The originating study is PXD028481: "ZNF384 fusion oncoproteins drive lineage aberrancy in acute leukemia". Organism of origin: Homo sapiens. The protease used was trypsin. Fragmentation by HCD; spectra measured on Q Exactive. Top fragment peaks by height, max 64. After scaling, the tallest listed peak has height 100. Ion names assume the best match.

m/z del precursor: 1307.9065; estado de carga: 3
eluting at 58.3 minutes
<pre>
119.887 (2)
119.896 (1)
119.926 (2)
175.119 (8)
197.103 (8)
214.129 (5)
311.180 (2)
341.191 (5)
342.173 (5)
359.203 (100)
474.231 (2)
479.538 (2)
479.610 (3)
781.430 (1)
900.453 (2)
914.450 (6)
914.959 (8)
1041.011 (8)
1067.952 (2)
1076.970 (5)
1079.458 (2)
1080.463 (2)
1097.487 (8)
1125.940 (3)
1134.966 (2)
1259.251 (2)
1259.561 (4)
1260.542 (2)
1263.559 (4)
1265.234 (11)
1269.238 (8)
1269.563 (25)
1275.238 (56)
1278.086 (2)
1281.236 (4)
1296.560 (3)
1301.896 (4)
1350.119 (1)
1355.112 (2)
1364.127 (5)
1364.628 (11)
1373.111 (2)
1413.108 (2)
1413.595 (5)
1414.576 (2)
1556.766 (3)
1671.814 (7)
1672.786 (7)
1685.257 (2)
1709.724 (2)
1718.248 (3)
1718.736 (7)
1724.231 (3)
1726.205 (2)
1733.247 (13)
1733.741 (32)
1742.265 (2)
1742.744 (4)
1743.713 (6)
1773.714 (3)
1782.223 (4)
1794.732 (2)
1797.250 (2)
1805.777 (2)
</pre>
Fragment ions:
175.12 → y1 +R
359.20 → y3 +PS
474.23 → y4 +D
1097.49 → y10
1413.60 → y14
1743.71 → y17 +GSW
1125.94 → y21^2
214.13 → b2 +GR
311.18 → b3 +P
781.43 → b9
1556.77 → b17
1671.81 → b18 +D
914.45 → b19^2 +R
1413.11 → b29^2
1782.22 → b36^2
341.19 → y3-H2O
342.17 → y3-NH3
1079.46 → y10-H2O
1080.46 → y10-NH3
1076.97 → y21-H3PO4^2
1718.25 → y34-H2O^2
1718.74 → y34-NH3^2
1797.25 → y36-H2O^2
1805.78 → y37-H3PO4^2
197.10 → b2-NH3
1041.01 → b22-H3PO4^2
1278.09 → b27-H3PO4^2
1364.13 → b29-H3PO4^2
1733.25 → b36-H3PO4^2
1773.71 → b36-NH3^2
1275.24 → p-H3PO4^3
1301.90 → p-H2O^3
914.96 → b19^2+i
1364.63 → b29-H3PO4^2+i
1733.74 → b36-H3PO4^2+i
Proposed peptide: GRPASLAGAQFGGSGLEDRPSS(ph)GSWGSGDQSSSSFDPSR, probability 65%; alternatively GRPASLAGAQFGGSGLEDRPS(ph)SGSWGSGDQSSSSFDPSR, probability 20%
Protein match: Transcription factor E2-alpha (TCF3, P15923); Species: Homo sapiens; Precursor neutral mass: 3920.698 Da